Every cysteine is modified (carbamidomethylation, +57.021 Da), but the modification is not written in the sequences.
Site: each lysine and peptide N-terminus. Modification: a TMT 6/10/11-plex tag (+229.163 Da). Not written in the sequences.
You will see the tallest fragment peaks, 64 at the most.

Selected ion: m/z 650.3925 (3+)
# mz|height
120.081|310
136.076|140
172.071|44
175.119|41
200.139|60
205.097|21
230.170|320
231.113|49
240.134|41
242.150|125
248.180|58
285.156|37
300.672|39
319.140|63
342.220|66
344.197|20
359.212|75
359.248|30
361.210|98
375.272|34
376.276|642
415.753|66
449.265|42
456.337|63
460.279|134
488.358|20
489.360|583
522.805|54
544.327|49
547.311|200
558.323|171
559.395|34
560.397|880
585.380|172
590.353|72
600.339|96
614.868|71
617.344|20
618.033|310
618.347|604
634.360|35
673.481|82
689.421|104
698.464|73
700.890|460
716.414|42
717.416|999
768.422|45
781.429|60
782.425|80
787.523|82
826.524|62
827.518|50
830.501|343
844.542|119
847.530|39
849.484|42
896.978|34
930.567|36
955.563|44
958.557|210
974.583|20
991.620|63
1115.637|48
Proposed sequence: MVSAVLQFGNIALK
Match confidence: secure, 99%
Mods: only the fixed ones | Monoisotopic mass: 1948.1585 Da | Intensity explained: 70% | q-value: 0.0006 | From protein: Myosin-14 (MYH14, Q7Z406) | Protein positions: 368-381 | Taxon: Homo sapiens | Neutral mass: 1948.156 Da
Fragment ions: 376.28 (y1) | 489.36 (y2) | 560.40 (y3) | 673.48 (y4) | 787.52 (y5) | 844.54 (y6) | 991.62 (y7) | 361.21 (b1) | 460.28 (b2) | 547.31 (b3) | 618.35 (b4) | 717.42 (b5) | 830.50 (b6) | 958.56 (b7) | 359.25 (y1-NH3) | 827.52 (y6-NH3) | 974.58 (y7-NH3) | 600.34 (b4-H2O) | 590.35 (a4) | 689.42 (a5) | 930.57 (a7) | 172.07 (int. GN) | 205.10 (int. FG) | 242.15 (int. LQ) | 285.16 (int. GNI) | 319.14 (int. FGN) | 120.08 (Imm-F) | 230.17 (whole tag)

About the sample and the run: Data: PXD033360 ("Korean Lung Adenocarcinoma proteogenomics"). Sample origin: Homo sapiens. The proteins had been digested by trypsin. MS/MS on Q Exactive, fragmentation by HCD.